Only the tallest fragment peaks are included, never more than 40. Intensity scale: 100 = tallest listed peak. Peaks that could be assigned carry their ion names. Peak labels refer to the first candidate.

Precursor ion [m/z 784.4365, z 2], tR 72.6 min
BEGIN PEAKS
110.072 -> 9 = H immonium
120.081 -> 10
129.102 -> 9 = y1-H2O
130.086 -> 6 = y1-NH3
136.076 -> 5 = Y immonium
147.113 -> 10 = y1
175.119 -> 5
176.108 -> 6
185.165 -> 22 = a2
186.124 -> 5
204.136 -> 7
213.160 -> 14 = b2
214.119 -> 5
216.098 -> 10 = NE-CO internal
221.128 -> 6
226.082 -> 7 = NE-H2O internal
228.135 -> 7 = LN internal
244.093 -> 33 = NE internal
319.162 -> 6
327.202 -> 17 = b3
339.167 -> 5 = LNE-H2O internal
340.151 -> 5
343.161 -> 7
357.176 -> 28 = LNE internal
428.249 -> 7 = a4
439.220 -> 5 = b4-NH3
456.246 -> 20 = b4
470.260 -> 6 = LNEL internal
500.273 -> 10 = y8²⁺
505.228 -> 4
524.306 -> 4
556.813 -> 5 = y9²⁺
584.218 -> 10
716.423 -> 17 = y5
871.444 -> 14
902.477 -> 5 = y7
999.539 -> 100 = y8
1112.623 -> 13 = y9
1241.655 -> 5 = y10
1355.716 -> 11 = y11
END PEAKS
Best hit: VLNELPADYHLRK [0.99]
Modifications: none
Organism: Caenorhabditis elegans
Neutral mass: 1566.858 Da

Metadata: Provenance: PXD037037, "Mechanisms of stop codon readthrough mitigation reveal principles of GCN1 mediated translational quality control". Species in the dataset: Caenorhabditis elegans and Homo sapiens. Proteolytic enzyme: trypsin. Acquisition: HCD on Q Exactive HF.